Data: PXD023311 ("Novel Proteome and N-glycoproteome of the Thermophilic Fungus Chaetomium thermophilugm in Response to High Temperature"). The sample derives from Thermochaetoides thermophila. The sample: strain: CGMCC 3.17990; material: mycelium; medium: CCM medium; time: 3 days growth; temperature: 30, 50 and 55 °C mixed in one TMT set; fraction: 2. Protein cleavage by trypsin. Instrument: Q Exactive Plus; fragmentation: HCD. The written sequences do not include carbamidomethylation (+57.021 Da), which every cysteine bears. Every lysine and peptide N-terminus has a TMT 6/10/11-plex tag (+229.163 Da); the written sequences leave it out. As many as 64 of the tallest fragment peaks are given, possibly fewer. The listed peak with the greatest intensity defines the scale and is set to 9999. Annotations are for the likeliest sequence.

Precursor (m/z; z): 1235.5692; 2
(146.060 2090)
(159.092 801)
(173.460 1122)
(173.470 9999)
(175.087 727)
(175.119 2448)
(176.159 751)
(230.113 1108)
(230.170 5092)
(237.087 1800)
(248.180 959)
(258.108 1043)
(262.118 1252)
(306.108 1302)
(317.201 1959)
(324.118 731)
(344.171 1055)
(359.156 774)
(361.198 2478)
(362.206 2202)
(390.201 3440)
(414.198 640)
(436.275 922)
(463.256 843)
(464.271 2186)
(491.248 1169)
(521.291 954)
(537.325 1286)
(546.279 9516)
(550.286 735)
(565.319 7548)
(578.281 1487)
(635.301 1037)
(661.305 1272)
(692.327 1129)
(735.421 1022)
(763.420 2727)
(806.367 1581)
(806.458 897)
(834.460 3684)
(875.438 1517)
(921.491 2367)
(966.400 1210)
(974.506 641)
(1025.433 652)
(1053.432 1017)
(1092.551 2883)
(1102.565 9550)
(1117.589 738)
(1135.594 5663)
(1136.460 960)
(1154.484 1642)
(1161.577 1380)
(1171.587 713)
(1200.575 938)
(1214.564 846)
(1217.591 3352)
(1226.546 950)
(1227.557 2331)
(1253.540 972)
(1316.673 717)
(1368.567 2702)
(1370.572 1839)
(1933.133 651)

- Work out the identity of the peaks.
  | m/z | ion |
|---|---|
| 159.092 | imm W |
| 175.119 | y1 |
| 230.170 | tag ion |
| 344.171 | y2-17 |
| 361.198 | y2 |
| 362.206 | a1 |
| 390.201 | b1 |
| 414.198 | int IDAN |
| 463.256 | a2 |
| 491.248 | b2 |
| 546.279 | y4 |
| 550.286 | a3 |
| 578.281 | b3 |
| 635.301 | b4 |
| 661.305 | y5 |
| 692.327 | b5 |
| 806.367 | b6 |
| 875.438 | y7 |
| 966.400 | b7 |
| 974.506 | y8 |
| 1025.433 | a8 |
| 1053.432 | b8 |
| 1102.565 | y10 |
| 1136.460 | b9-18 |
| 1154.484 | b9 |
| 1200.575 | y11-17 |
| 1217.591 | y11 |
| 1253.540 | b10 |
| 1368.567 | b11 |

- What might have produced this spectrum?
  CTSGGNCSTVN[Deamidated]GAVTIDANWR (99%)

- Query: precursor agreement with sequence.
  The calculated m/z comes out at 1235.5681, for an error of +0.9 ppm.